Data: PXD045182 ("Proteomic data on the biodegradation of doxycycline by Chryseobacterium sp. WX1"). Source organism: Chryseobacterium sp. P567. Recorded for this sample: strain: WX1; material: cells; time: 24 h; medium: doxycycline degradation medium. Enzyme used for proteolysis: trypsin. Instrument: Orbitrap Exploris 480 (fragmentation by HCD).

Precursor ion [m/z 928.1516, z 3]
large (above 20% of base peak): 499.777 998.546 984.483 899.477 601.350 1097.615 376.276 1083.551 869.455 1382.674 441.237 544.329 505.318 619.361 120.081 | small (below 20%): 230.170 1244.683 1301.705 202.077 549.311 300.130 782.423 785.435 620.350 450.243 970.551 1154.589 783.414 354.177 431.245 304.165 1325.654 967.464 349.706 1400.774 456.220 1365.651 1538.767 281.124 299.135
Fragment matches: 120.081 -> Imm-F, 230.170 -> tag ion, 281.124 -> internal PSN-18, 299.135 -> internal PSN, 300.130 -> internal GGNA, 304.165 -> internal VFG, 376.276 -> y1, 431.245 -> b2, 505.318 -> y2, 544.329 -> b3, 601.350 -> b4, 619.361 -> y3, 782.423 -> y4, 785.435 -> b6, 869.455 -> y5, 899.477 -> b7, 967.464 -> y6-17, 970.551 -> a8, 984.483 -> y6, 998.546 -> b8, 1083.551 -> y7, 1097.615 -> b9, 1154.589 -> y8, 1244.683 -> b10, 1301.705 -> b11, 1325.654 -> y10, 1365.651 -> y11-17, 1382.674 -> y11, 1400.774 -> b12, 1538.767 -> y13
Peptide call: (tmt)-SNLGPSNVVFGVGGNAVN(deam)SYNEK(tmt) (very strong)
Chemical formula: C116[13C]8H194N30[15N]2O40
Intensity explained: 76%
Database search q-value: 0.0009
Protein match: T9SS type A sorting domain-containing protein (EU348_20210, A0A411DSN7)
Location: 234-256
Precursor neutral mass: 2781.433 Da
Residues the ladder does not order: S1-N2, P5-S6, G14-N15